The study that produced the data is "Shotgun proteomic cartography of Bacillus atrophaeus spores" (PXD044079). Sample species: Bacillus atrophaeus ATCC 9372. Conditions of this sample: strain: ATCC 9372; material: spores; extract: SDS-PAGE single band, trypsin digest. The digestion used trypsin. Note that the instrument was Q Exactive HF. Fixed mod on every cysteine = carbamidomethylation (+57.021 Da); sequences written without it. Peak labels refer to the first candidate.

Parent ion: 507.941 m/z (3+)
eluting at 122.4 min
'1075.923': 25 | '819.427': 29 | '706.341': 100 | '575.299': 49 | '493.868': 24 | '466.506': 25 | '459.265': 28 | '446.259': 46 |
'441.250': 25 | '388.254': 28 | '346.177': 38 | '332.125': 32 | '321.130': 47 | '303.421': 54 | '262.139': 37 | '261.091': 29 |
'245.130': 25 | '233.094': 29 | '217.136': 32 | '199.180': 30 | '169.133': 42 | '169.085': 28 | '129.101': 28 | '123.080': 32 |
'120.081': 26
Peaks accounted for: 262.139 y2, 446.259 y4, 575.299 y5, 706.341 y6, 819.427 y7, 245.130 b2, 346.177 b3, 129.101 y1-18, 217.136 a2, 233.094 internal-MT, 261.091 internal-ME, 332.125 internal-MEA, 459.265 internal-TMLL
Best hit: IMTMLLIMEALDK
ID confidence: confident, 98%
Calculated monoisotopic mass: 1520.8016 Da | Intensity explained: 57% | Precursor neutral mass: 1520.801 Da | Residues the ladder does not order: I1-M2, M4-L6, A10-L11, D12-K13